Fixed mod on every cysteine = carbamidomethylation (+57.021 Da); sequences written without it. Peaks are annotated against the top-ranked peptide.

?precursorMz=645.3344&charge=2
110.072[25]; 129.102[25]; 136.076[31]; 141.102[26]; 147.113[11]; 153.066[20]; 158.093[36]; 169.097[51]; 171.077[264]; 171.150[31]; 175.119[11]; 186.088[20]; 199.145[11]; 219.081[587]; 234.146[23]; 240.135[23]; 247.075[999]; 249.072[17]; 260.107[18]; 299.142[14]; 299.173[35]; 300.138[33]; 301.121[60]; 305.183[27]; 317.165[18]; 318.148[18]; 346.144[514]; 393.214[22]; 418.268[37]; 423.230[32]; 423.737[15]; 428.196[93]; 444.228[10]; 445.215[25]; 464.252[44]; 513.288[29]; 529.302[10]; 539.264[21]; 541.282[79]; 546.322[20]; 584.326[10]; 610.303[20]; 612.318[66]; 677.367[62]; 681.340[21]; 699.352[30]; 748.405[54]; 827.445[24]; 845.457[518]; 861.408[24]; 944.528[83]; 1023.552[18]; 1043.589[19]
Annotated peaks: y1 +K at 147.113, y2 +S at 234.146, y3 +A at 305.183, y4 +L at 418.268, y5 +Q at 546.322, y6 +M at 677.367, y7 +A at 748.405, y8 +P at 845.457, y8²⁺ at 423.230, y9 +V at 944.528, y10 +V at 1043.589, b2 +N[+0.9840]M at 247.075, b3 +V at 346.144, b4 +V at 445.215, y1-H2O at 129.102, y5-NH3 at 529.302, y8-H2O at 827.445, y9-NH3²⁺ at 464.252, a2 at 219.081, a3 at 318.148, PA-CO internal at 141.102, PA internal at 169.097, VV-CO internal at 171.150, VV internal at 199.145, MQ internal at 260.107, PAM internal at 300.138, PAMQ internal at 428.196, AMQL internal at 444.228, PAMQL internal at 541.282, PAMQLA internal at 612.318
ID: N[+0.9840]MVVPAMQLASK (very strong)
Modifications: deamidation on N1
Molecular formula: C55H96N14O17S2
Error: +1.8 ppm
Bond coverage: 10 of 11
Source protein: MAU2 chromatid cohesion factor homolog (MAU2, Q9Y6X3)
Organism: Homo sapiens
Precursor neutral mass: 1288.654 Da
Order not shown by the fragments: N1-M2

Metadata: The material is from Homo sapiens. Precursor fragmentation: HCD.